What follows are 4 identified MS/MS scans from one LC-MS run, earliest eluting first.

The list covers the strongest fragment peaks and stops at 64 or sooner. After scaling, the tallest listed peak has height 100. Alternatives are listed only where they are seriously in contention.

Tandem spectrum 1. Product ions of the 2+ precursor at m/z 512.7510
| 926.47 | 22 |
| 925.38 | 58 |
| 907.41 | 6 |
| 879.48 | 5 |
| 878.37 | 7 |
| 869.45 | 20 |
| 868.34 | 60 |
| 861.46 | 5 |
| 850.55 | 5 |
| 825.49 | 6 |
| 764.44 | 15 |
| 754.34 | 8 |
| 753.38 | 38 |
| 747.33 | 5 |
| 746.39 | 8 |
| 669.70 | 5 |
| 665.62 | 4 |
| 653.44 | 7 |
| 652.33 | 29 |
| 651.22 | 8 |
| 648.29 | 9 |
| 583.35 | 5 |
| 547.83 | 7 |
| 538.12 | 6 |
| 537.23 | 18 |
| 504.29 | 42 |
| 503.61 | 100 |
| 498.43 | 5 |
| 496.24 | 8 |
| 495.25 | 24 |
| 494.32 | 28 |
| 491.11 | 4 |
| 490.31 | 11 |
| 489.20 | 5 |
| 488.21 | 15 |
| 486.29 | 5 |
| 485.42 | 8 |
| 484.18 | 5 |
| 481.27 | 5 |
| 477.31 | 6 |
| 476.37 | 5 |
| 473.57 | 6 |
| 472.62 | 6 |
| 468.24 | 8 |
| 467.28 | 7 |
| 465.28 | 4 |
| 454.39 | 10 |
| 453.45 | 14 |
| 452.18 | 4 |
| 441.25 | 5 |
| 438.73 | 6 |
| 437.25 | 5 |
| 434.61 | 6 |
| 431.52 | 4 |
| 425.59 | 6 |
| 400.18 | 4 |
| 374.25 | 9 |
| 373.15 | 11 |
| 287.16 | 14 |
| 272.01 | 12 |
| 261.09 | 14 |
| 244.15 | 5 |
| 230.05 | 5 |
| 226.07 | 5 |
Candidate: VGDTDYINK
Confidence: confident
Elemental formula: C44H69N11O17
Calculated monoisotopic mass: 1023.4873 Da
Measured neutral mass: 1023.487 Da
Cleavage: one end was not made by the enzyme
Explained peaks:
- y2, 261.09
- y3, 374.25
- y4, 537.23
- y5, 652.33
- y6, 753.38
- y7, 868.34
- y8, 925.38
- b3, 272.01
- b4, 373.15
- b5, 488.21
- b6, 651.22
- b7, 764.44
- b8, 878.37
- y8-H2O, 907.41
- b7-H2O, 746.39
- prec-H2O(2+), 503.61
- b5 M+1, 489.20
- y4 M+1, 538.12
- y5 M+1, 653.44
- y6 M+1, 754.34
- y7 M+1, 869.45
- b8 M+1, 879.48
- y8 M+1, 926.47

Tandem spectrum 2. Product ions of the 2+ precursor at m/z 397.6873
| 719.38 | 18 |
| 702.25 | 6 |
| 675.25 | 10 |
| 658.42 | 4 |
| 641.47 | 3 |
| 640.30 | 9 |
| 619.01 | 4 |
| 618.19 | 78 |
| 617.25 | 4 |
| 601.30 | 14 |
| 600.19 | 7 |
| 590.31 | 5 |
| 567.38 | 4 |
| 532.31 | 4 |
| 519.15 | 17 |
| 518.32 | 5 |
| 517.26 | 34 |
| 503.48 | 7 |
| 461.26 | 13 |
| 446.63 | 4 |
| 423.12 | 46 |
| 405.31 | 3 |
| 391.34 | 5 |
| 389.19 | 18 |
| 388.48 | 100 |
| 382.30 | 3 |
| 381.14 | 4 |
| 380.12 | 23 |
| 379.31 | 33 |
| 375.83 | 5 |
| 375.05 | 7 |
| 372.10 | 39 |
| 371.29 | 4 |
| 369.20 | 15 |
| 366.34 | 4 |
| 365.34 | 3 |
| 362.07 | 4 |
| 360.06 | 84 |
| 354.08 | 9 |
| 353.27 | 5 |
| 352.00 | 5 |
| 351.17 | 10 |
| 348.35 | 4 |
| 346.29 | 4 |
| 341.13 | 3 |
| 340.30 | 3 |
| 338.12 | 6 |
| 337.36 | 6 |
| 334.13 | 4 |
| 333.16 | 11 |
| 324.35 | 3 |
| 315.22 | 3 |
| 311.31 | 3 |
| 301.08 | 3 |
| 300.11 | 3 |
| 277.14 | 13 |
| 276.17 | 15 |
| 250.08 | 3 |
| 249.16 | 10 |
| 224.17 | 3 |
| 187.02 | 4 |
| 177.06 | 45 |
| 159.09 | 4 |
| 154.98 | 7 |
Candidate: ADGQFVTG
Confidence: confident
Elemental formula: C34H51N9O13
Calculated monoisotopic mass: 793.3606 Da
Measured neutral mass: 793.360 Da
Cleavage: one end was not made by the enzyme
Explained peaks:
- y2, 177.06
- y3, 276.17
- y4, 423.12
- b2, 187.02
- b4, 372.10
- b5, 519.15
- b6, 618.19
- b7, 719.38
- b4-H2O, 354.08
- b6-H2O, 600.19
- b6-NH3, 601.30
- b7-NH3, 702.25
- prec-H2O(2+), 388.48
- b6 M+1, 619.01

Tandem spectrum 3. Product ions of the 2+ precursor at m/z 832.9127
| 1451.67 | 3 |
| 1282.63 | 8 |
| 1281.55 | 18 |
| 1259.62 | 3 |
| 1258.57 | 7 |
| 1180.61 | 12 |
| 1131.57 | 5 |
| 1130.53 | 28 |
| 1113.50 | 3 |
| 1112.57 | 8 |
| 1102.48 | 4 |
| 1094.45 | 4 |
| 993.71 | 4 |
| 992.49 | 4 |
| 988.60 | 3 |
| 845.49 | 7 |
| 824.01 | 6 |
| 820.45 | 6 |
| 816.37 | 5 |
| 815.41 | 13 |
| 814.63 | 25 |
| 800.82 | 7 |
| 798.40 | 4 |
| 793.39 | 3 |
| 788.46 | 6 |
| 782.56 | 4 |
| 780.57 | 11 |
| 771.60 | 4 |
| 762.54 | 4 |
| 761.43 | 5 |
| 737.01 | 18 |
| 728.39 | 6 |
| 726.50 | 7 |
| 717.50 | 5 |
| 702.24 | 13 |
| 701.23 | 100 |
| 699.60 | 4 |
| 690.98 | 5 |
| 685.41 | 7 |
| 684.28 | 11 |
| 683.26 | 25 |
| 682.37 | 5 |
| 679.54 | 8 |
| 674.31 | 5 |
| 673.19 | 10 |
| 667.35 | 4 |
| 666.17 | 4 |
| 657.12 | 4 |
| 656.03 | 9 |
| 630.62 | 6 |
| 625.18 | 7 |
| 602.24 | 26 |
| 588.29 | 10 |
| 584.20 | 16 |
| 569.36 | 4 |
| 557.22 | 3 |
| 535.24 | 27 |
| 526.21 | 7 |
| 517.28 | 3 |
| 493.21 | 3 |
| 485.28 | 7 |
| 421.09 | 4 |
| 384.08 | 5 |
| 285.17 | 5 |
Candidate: NVAVTSTM[Oxidation]GPGVKVDSS
Confidence: confident
Elemental formula: C68H117N19O27S
Calculated monoisotopic mass: 1663.8087 Da
Measured neutral mass: 1663.811 Da
Cleavage: one end was not made by the enzyme
Explained peaks:
- y5, 535.24
- y8, 788.46
- y9, 845.49
- y10, 992.49
- y12, 1180.61
- y13, 1281.55
- y14(2+), 690.98
- y15, 1451.67
- y15(2+), 726.50
- b3, 285.17
- b4, 384.08
- b5, 485.28
- b7, 673.19
- b8, 820.45
- b12, 1130.53
- b13, 1258.57
- b14(2+), 679.54
- b15(2+), 737.01
- b16(2+), 780.57
- y5-H2O, 517.28
- b12-H2O, 1112.57
- prec-H2O(2+), 824.01
- b12 M+1, 1131.57
- b13 M+1, 1259.62
- y13 M+1, 1282.63

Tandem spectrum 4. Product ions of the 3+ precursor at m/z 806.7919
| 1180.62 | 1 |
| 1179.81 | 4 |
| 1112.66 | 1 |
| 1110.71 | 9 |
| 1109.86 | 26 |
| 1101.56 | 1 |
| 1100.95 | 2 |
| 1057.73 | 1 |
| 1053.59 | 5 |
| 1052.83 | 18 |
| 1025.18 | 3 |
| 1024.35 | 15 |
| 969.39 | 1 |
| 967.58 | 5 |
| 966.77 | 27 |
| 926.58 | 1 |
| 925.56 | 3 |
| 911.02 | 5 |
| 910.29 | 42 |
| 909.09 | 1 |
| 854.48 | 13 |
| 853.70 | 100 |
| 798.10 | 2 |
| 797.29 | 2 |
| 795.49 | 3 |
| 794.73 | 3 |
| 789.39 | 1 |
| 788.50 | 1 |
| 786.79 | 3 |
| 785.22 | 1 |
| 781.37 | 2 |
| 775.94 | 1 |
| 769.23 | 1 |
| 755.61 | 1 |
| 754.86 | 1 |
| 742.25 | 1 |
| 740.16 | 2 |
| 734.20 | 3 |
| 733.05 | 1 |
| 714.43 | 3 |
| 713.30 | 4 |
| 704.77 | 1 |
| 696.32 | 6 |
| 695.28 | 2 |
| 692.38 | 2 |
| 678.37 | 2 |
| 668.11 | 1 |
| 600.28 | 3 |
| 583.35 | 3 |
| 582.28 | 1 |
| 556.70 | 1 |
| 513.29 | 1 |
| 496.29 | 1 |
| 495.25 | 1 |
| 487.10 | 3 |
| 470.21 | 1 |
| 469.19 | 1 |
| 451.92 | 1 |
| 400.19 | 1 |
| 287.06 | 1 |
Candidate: AENGDLIPVTVIEAAPNVVLQKK
Confidence: probable
Elemental formula: C108H184N28O34
Calculated monoisotopic mass: 2417.3530 Da
Measured neutral mass: 2417.354 Da
Cleavage: one end was not made by the enzyme
Explained peaks:
- y8, 925.56
- y16(2+), 853.70
- y17(2+), 910.29
- y18(2+), 966.77
- y19(2+), 1024.35
- y20(2+), 1052.83
- y21(2+), 1109.86
- b5, 487.10
- b6, 600.28
- b7, 713.30
- y8 M+1, 926.58

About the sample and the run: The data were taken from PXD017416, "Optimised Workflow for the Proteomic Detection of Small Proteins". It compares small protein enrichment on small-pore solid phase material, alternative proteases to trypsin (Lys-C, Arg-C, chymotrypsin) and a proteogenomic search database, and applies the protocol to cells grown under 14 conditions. The peptides come from proteins digested with trypsin. Ion dissociation was performed by CID. Expect fragment mass errors of up to 0.5 m/z.